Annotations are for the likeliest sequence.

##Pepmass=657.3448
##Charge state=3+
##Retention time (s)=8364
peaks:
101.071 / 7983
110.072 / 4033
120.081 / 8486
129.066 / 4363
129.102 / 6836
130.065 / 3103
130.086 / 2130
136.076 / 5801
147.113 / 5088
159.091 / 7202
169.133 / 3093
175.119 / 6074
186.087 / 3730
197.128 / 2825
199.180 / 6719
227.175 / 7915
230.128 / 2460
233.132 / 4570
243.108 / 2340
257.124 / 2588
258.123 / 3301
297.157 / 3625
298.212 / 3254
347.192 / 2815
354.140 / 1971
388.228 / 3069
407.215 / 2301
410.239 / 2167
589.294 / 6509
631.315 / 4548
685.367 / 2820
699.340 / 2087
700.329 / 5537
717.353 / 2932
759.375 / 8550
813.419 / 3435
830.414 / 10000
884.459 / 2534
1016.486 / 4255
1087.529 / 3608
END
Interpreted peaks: y1 = 147.113, y3 = 347.192, y6 = 589.294, y7 = 717.353, b4 = 410.239, b6 = 685.367, b7 = 813.419, b8 = 884.459, y1-H2O = 129.102, y1-NH3 = 130.086, y5-NH3++ = 258.123, y7-H2O = 699.340, y7-NH3 = 700.329, internal QGG = 243.108, internal AGQ = 257.124, internal PAQ = 297.157, imm(Q) = 101.071, imm(F) = 120.081
Shortlist:
#1 LPAQFQQAAGQLQGGQAEK | 0.90
Monoisotopic mass: 1969.0017 Da
Precursor mass error: +5.5 ppm
Bonds covered: 8 of 18
Protein match: Signal recognition particle protein (ffh, A0ABR4R9G1)
Residues: 367-385
Protein's organism: Bordetella bronchiseptica
Order not fixed by the main ion series: L1-Q4, F5-Q6, A9-L12, G14-Q16, A17-E18
Another precursor seems to contribute: LLAWAGAGADAAAR, 2+, precursor 657.35. Ions: y1 = 175.119, b2 = 227.175, b3 = 298.212, y4 = 388.228, y7 = 631.315, y9 = 759.375, y10 = 830.414, y11 = 1016.486, y12 = 1087.529

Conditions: Biological source: Bordetella bronchiseptica. Conditions of this sample: material: cells; medium: Stainer-Scholte medium. The proteins had been digested by trypsin. Spectrometer: Q Exactive.